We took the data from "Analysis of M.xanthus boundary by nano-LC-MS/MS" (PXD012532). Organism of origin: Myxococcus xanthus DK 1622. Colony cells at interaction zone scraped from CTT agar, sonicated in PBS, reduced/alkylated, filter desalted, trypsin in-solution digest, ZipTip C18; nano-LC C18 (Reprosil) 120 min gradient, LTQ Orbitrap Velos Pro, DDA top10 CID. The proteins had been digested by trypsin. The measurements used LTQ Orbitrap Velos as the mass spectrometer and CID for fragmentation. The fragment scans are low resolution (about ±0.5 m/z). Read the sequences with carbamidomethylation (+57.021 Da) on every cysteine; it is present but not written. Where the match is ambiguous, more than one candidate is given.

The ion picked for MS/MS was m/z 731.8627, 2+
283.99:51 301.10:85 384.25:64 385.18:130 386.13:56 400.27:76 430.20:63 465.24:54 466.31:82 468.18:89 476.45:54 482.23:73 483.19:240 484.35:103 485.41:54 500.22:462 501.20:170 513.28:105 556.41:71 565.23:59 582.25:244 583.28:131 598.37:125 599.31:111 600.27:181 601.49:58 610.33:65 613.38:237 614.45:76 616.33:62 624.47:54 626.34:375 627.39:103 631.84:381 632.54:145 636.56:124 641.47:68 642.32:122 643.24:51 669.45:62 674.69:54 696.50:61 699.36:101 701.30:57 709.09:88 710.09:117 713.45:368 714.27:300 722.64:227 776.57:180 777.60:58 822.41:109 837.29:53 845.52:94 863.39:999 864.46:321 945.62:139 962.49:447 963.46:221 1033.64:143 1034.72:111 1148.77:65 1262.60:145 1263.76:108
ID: TVNDAVSYIN[Deamidated]THK - 0.90
Mods: deamidation on N10 | Calculated mass: 1461.7100 Da | Precursor mass error: +0.6 ppm | Intensity explained: 51% | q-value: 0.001 | Residues whose order the peaks leave open: T1-V2, N3-D4, S7-Y8, T11-K13
Interpreted peaks: y3 = 385.18; b4 = 430.20; y4-18 = 482.23; b5-18 or y4-17 = 483.19; y4 = 500.22; b5 = 501.20; b6-18 = 582.25; b6 = 600.27; y5 = 613.38; y5+i = 614.45; y11^2 = 631.84; precursor-18^2 = 722.64; a8 = 822.41; y7 = 863.39; y7+i = 864.46; y8 = 962.49; y9 = 1033.64; y9+i = 1034.72; y11 = 1262.60; y11+i = 1263.76